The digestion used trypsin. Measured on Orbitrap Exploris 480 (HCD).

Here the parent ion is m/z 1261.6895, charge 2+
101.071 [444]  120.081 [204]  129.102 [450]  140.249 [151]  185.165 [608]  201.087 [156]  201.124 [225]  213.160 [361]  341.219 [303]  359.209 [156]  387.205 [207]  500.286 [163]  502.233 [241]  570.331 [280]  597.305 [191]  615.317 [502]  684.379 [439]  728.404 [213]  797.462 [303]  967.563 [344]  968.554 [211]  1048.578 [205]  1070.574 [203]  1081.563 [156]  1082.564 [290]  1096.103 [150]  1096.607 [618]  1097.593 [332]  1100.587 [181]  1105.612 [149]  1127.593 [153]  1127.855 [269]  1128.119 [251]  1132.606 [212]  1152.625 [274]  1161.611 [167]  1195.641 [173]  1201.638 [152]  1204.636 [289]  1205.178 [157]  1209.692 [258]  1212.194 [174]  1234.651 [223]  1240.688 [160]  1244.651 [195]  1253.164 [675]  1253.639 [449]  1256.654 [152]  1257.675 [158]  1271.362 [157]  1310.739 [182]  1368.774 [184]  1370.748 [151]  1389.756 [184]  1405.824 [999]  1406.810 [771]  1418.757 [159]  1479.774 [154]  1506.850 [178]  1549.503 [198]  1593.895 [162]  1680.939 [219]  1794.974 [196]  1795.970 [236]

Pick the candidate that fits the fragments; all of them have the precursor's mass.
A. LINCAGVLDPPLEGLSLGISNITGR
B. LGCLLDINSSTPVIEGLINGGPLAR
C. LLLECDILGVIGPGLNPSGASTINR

The answer is B, LGCLLDINSSTPVIEGLINGGPLAR.

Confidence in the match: 99%
Marked peaks:
- int. LIN, 341.219
- a4, 359.209
- b4, 387.205
- b5, 500.286
- y6, 570.331
- b6-H2O, 597.305
- b6, 615.317
- y7, 684.379
- b7, 728.404
- y8, 797.462
- y10, 967.563
- y11, 1096.607
- y12, 1209.692
- p-NH3^2, 1253.164
- y14, 1405.824
- y15, 1506.850
- y16, 1593.895
- y17, 1680.939
- y18, 1794.974
- y18+i, 1795.970